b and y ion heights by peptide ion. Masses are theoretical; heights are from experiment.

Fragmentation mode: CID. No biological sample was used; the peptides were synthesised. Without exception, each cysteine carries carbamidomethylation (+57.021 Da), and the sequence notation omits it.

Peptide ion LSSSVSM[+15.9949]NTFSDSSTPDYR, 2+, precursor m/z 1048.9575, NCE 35
[
338.18 (rel. 43) y2
453.21 (rel. 3) y3
474.26 (rel. 3) b5
550.26 (rel. 100) y4
561.29 (rel. 2) b6
651.31 (rel. 21) y5
708.32 (rel. 2) b7
738.34 (rel. 13) y6
768.82 (rel. 2) y13²⁺
812.33 (rel. 5) y14²⁺
822.37 (rel. 3) b8
825.37 (rel. 27) y7
861.87 (rel. 3) y15²⁺
905.38 (rel. 8) y16²⁺
923.41 (rel. 5) b9
940.40 (rel. 21) y8
948.90 (rel. 2) y17²⁺
992.42 (rel. 3) y18²⁺
1027.43 (rel. 30) y9
1070.48 (rel. 2) b10
1157.51 (rel. 3) b11
1174.50 (rel. 15) y10
1272.54 (rel. 10) b12
1275.55 (rel. 8) y11
1359.57 (rel. 4) b13
1389.59 (rel. 10) y12
1446.61 (rel. 2) b14
1536.63 (rel. 2) y13
1547.65 (rel. 10) b15
1623.66 (rel. 14) y14
1759.73 (rel. 4) b17
]

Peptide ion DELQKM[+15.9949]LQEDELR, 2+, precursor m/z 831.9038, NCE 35
[
245.08 (rel. 12) b2
288.20 (rel. 24) y2
358.16 (rel. 18) b3
417.25 (rel. 35) y3
486.22 (rel. 12) b4
532.27 (rel. 24) y4
589.30 (rel. 24) y9²⁺
653.33 (rel. 18) y10²⁺
661.32 (rel. 35) y5
709.87 (rel. 71) y11²⁺
761.35 (rel. 18) b6
774.39 (rel. 100) y12²⁺
789.37 (rel. 41) y6
874.43 (rel. 12) b7
902.46 (rel. 71) y7
1002.49 (rel. 6) b8
1049.49 (rel. 88) y8
1131.54 (rel. 12) b9
1177.59 (rel. 47) y9
1246.56 (rel. 24) b10
1305.65 (rel. 6) y10
1375.60 (rel. 12) b11
]

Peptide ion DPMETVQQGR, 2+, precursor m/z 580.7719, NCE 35
[
175.12 (rel. 2) y1
213.09 (rel. 4) b2
232.14 (rel. 12) y2
344.13 (rel. 16) b3
360.20 (rel. 27) y3
473.17 (rel. 49) b4
474.73 (rel. 18) y8²⁺
488.26 (rel. 62) y4
523.26 (rel. 27) y9²⁺
574.22 (rel. 15) b5
587.33 (rel. 31) y5
673.29 (rel. 22) b6
688.37 (rel. 100) y6
801.34 (rel. 17) b7
817.42 (rel. 58) y7
929.40 (rel. 14) b8
948.46 (rel. 16) y8
986.42 (rel. 3) b9
]

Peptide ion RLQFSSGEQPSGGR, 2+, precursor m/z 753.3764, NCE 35
[
376.19 (rel. 3) y4
398.25 (rel. 6) b3
473.25 (rel. 25) y5
517.26 (rel. 8) b9²⁺
545.32 (rel. 8) b4
601.31 (rel. 56) y6
632.35 (rel. 8) b5
666.32 (rel. 6) b13²⁺
719.38 (rel. 8) b6
730.35 (rel. 14) y7
776.40 (rel. 8) b7
787.37 (rel. 11) y8
874.40 (rel. 8) y9
905.45 (rel. 100) b8
961.43 (rel. 14) y10
1033.51 (rel. 75) b9
1108.50 (rel. 14) y11
1217.59 (rel. 8) b11
1236.56 (rel. 11) y12
1274.61 (rel. 6) b12
1331.63 (rel. 17) b13
1349.64 (rel. 25) y13
]

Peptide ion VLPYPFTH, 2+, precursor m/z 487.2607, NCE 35
[
213.16 (rel. 10) b2
381.18 (rel. 100) y6²⁺
437.73 (rel. 1) y7²⁺
473.28 (rel. 1) b4
501.25 (rel. 3) y4
761.36 (rel. 32) y6
]

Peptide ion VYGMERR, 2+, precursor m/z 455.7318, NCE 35
[
175.12 (rel. 49) y1
263.14 (rel. 24) b2
296.16 (rel. 9) y4²⁺
320.16 (rel. 24) b3
324.67 (rel. 33) y5²⁺
331.22 (rel. 100) y2
368.68 (rel. 5) b6²⁺
406.20 (rel. 75) y6²⁺
580.24 (rel. 29) b5
591.30 (rel. 7) y4
648.32 (rel. 43) y5
736.34 (rel. 38) b6
811.39 (rel. 7) y6
]

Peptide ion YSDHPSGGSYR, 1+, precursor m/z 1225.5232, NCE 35
[
626.29 (rel. 2) y6
723.34 (rel. 4) y7
860.40 (rel. 100) y8
975.43 (rel. 2) y9
1051.41 (rel. 3) b10
]

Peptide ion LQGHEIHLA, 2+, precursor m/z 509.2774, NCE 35
[
203.14 (rel. 7) y2
242.15 (rel. 10) b2
299.17 (rel. 2) b3
340.20 (rel. 7) y3
360.20 (rel. 8) y6²⁺
388.71 (rel. 12) y7²⁺
408.21 (rel. 72) b7²⁺
436.23 (rel. 9) b4
452.74 (rel. 10) y8²⁺
453.28 (rel. 14) y4
464.75 (rel. 100) b8²⁺
565.27 (rel. 9) b5
582.32 (rel. 8) y5
678.36 (rel. 11) b6
719.38 (rel. 10) y6
776.40 (rel. 51) y7
815.42 (rel. 22) b7
904.46 (rel. 4) y8
]

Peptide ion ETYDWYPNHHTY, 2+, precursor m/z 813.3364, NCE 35
[
283.13 (rel. 2) y2
420.19 (rel. 5) y3
509.19 (rel. 6) b4
557.25 (rel. 5) y4
559.25 (rel. 11) y8²⁺
616.76 (rel. 4) y9²⁺
671.29 (rel. 4) y5
672.28 (rel. 4) b10²⁺
695.27 (rel. 10) b5
698.29 (rel. 16) y10²⁺
722.80 (rel. 20) b11²⁺
748.82 (rel. 5) y11²⁺
768.34 (rel. 100) y6
858.33 (rel. 13) b6
931.41 (rel. 39) y7
1117.48 (rel. 18) y8
1206.49 (rel. 2) b9
1232.51 (rel. 6) y9
1343.54 (rel. 3) b10
1395.58 (rel. 2) y10
]

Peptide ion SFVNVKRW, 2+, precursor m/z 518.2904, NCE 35
[
205.10 (rel. 26) y1
235.11 (rel. 44) b2
294.68 (rel. 1) y4²⁺
334.18 (rel. 12) b3
351.71 (rel. 21) y5²⁺
361.20 (rel. 32) y2
401.24 (rel. 100) y6²⁺
416.25 (rel. 41) b7²⁺
448.22 (rel. 9) b4
474.77 (rel. 21) y7²⁺
489.29 (rel. 47) y3
547.29 (rel. 11) b5
588.36 (rel. 40) y4
675.38 (rel. 4) b6
702.40 (rel. 70) y5
801.47 (rel. 39) y6
831.48 (rel. 41) b7
]